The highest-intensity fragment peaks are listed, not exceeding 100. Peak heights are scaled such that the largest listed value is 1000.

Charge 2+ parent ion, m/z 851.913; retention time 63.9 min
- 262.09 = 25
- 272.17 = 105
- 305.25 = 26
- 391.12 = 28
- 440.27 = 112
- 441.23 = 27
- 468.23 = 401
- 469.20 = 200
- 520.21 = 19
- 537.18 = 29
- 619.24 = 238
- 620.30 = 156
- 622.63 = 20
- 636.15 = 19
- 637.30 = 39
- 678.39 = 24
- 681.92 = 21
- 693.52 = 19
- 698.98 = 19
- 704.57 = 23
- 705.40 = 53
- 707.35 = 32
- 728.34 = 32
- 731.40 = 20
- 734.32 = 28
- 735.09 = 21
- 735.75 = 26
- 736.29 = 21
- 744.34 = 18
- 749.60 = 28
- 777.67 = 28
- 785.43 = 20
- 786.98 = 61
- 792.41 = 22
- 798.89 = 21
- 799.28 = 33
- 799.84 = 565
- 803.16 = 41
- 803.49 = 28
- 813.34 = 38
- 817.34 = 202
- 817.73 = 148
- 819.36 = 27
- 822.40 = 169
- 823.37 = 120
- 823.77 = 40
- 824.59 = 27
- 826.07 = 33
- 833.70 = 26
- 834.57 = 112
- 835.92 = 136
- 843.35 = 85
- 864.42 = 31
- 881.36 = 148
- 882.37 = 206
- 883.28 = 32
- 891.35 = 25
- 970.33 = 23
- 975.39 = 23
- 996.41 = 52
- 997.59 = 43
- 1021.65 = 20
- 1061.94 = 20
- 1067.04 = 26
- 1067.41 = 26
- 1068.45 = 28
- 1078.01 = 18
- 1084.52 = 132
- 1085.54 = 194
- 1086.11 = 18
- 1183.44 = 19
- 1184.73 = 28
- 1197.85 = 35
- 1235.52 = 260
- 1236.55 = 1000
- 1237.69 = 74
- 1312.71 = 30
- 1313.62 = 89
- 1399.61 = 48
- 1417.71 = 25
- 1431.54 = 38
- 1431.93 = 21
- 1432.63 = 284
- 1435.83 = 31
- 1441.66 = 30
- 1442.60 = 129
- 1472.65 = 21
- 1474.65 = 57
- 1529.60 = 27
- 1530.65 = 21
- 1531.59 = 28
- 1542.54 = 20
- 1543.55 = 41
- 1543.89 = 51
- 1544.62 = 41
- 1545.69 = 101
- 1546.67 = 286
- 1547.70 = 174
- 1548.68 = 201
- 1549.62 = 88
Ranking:
1) [TMTpro]-YPAADFDVEESR: 99%
Modifications: a TMTpro tag on the N-terminus
Calculated mass: 1701.8171 Da
Backbone bonds with an ion: 9 of 11
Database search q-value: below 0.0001
Protein: UDP-galactose-lipid carrier transferase (KY5_6253c, A0A291QHT6)
Position in protein: 291-302
Protein's organism: Streptomyces formicae
Observed mass: 1701.811 Da
Annotation: 468.23 [b1]; 1235.52 [y11]; 619.24 [y5]; 822.40 [b5]; 881.36 [y7]; 1084.52 [b7]; 440.27 [a1]; 996.41 [y8]; 707.35 [b4]; 864.42 [y7-NH3]; 1312.71 [b9]; 1441.66 [b10]; 734.32 [y6]; 391.12 [y3]; 1067.41 [y9]; 262.09 [y2]; 520.21 [y4]

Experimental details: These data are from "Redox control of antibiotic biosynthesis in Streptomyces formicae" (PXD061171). Sample species: Streptomyces formicae. The sample: material: whole-cell biomass; medium: SFM agar; time: 5 days growth. Protease: trypsin. The mass spectrometer used was Orbitrap Eclipse, with CID as the fragmentation method. Low-resolution MS/MS; allow 0.5 m/z on fragment masses.